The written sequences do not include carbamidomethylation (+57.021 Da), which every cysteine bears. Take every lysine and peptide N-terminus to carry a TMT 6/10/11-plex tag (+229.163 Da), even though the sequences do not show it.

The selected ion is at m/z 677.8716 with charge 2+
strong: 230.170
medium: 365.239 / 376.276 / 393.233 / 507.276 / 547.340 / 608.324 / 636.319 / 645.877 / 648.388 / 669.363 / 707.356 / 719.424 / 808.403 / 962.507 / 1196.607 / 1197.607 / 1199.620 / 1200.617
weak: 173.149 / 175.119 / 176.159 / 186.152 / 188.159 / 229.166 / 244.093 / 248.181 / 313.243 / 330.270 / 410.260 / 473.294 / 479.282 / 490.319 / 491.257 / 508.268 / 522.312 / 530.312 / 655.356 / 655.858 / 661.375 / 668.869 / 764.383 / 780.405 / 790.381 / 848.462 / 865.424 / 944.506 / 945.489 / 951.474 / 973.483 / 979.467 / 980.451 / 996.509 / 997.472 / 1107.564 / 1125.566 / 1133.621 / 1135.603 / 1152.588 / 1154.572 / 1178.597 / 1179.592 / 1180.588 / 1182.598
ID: YNEATGNK
Posterior probability: 0.99
Calculated monoisotopic mass: 1353.7294 Da
Protein: Tubulin beta-2B chain (TUBB2B, Q9BVA1)
Neutral mass: 1353.729 Da
Peptide ends: one end was not made by the enzyme
Fragment assignments: {"230.170": "tag ion", "244.093": "NE internal", "365.239": "a1", "376.276": "y1", "393.233": "b1", "473.294": "y2-NH3", "479.282": "a2", "490.319": "y2", "507.276": "b2", "530.312": "y3-NH3", "547.340": "y3", "608.324": "a3", "636.319": "b3", "648.388": "y4", "668.869": "p-H2O++", "669.363": "p-NH3++", "707.356": "b4", "719.424": "y5", "780.405": "a5", "808.403": "b5", "848.462": "y6", "865.424": "b6", "944.506": "y7-H2O", "945.489": "y7-NH3", "951.474": "a7", "962.507": "y7", "979.467": "b7"}

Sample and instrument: Species in the dataset: Homo sapiens and Mus musculus. Protein cleavage by trypsin. MS2 fragmentation method: HCD.